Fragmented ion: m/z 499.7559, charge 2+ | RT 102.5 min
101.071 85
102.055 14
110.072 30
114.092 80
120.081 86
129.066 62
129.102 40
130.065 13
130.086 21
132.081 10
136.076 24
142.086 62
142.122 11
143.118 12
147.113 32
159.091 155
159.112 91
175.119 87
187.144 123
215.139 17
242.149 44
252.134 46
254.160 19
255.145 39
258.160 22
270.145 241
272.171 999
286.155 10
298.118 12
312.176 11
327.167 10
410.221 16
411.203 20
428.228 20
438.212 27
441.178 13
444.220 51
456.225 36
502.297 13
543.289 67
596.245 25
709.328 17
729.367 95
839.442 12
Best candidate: [Formyl]-IQWVGDPR
Confidence: fairly high, 85%
Mods: formylation on the N-terminus
Elemental formula: C45H67N13O13
Calculated monoisotopic mass: 997.4981 Da
Share of listed intensity explained: 75%
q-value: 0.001
From protein: Myelin protein P0 (Mpz, P27573)
Position in protein: 99-106
Organism: Mus musculus
Neutral mass: 997.497 Da
Stretches of unproven order: G5-D6
Peak assignments:
101.071	Imm-Q
114.092	a1
142.086	b1
159.091	Imm-W
175.119	y1
242.149	a2
252.134	b2-H2O
254.160	y2-H2O
255.145	y2-NH3
258.160	internal WV-CO
270.145	b2
272.171	y2
286.155	internal WV
428.228	a3
438.212	b3-H2O
444.220	y4
456.225	b3
543.289	y5
709.328	b6-H2O
729.367	y6

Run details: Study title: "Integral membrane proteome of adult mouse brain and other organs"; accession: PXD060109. Sample from Mus musculus. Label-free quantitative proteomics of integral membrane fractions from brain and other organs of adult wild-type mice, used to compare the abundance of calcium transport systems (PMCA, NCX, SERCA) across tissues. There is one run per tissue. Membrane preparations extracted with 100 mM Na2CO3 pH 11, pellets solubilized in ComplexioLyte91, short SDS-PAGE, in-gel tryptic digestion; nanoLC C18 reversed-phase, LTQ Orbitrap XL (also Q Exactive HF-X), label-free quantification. Experimental condition: genotype: wild type; material: skeletal muscle; extract: integral membrane fraction (carbonate-extracted); time: adult. Peptides were produced with trypsin as the protease.